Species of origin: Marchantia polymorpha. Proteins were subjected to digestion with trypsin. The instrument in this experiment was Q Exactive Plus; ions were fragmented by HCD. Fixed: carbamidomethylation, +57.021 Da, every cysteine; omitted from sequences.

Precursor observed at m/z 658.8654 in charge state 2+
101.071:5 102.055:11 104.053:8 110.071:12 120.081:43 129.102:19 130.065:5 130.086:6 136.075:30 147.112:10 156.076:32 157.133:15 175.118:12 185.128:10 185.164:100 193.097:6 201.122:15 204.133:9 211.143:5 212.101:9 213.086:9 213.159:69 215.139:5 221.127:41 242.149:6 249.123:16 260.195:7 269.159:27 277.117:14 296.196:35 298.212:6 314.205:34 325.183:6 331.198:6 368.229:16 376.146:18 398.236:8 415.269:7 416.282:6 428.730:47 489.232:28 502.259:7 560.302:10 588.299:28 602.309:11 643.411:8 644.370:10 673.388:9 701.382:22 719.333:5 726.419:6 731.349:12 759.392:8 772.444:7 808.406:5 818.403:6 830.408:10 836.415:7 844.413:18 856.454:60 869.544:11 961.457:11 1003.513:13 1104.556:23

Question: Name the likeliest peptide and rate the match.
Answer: LVTFPDYLVLH
Probability: 99%

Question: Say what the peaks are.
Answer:
m/z 156.08: y1 +H
m/z 269.16: y2 +L
m/z 368.23: y3 +V
m/z 644.37: y5 +YL
m/z 759.39: y6 +D
m/z 856.45: y7 +P
m/z 428.73: y7++
m/z 1003.51: y8 +F
m/z 502.26: y8++
m/z 1104.56: y9 +T
m/z 602.31: y10++ +V
m/z 213.16: b2 +LV
m/z 314.21: b3 +T
m/z 836.42: b7
m/z 296.20: b3-H2O
m/z 818.40: b7-H2O
m/z 185.16: a2
m/z 201.12: int VT
m/z 213.09: int PD
m/z 221.13: int TF-CO
m/z 249.12: int TF
m/z 376.15: int PDY
m/z 489.23: int PDYL
m/z 588.30: int PDYLV
m/z 701.38: int PDYLVL
m/z 110.07: imm H
m/z 120.08: imm F
m/z 136.08: imm Y